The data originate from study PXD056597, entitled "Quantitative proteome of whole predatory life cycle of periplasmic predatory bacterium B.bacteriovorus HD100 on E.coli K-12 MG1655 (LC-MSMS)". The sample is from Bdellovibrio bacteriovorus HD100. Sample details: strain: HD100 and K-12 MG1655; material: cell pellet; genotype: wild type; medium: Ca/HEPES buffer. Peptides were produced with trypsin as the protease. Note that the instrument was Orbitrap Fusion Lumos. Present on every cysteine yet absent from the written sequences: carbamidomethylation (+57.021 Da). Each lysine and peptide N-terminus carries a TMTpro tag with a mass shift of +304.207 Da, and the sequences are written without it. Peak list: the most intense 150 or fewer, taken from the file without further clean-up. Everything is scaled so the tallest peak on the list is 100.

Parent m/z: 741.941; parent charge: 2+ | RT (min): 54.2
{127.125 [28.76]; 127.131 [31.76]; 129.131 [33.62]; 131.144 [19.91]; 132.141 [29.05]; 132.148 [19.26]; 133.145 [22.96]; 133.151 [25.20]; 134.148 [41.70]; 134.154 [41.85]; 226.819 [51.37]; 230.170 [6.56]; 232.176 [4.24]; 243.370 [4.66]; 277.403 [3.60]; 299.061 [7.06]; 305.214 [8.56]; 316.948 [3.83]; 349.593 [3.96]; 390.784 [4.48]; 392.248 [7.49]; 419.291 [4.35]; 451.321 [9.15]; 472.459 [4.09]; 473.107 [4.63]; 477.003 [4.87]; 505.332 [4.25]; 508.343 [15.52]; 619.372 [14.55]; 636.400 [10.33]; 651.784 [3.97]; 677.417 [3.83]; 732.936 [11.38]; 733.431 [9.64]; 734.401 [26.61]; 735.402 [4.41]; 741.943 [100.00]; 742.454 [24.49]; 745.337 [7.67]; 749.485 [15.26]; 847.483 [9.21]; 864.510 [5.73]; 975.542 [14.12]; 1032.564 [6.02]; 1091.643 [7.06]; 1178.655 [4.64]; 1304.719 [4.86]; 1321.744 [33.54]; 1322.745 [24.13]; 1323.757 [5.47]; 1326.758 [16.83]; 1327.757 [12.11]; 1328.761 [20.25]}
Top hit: SLNDLQGK (99%)
PTMs: only the fixed ones | Elemental formula: C52[13C]14H113N13[15N]4O20 | Theoretical neutral mass: 1481.8699 Da | Backbone bonds with an ion: 7 of 7 | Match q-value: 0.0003 | Protein match: Phosphonates-binding protein (phnD, Q6MQZ9) | Residues: 136-143 | Residues the ladder does not order: none
Identified fragments: y1 = 451.321 | y2 = 508.343 | y3 = 636.400 | y4 = 749.485 | y5 = 864.510 | y7 = 1091.643 | b1 = 392.248 | b2 = 505.332 | b3 = 619.372 | b4 = 734.401 | b5 = 847.483 | b6 = 975.542 | b7 = 1032.564 | prec-H2O²⁺ = 732.936 | prec²⁺ = 741.943 | whole tag = 305.214 | reporter ion = 127.125 | reporter ion = 127.131 | reporter ion = 129.131 | reporter ion = 131.144 | reporter ion = 132.141 | reporter ion = 132.148 | reporter ion = 133.145 | reporter ion = 133.151 | reporter ion = 134.148 | reporter ion = 134.154 | prec-H2O²⁺+i = 733.431 | b4+i = 735.402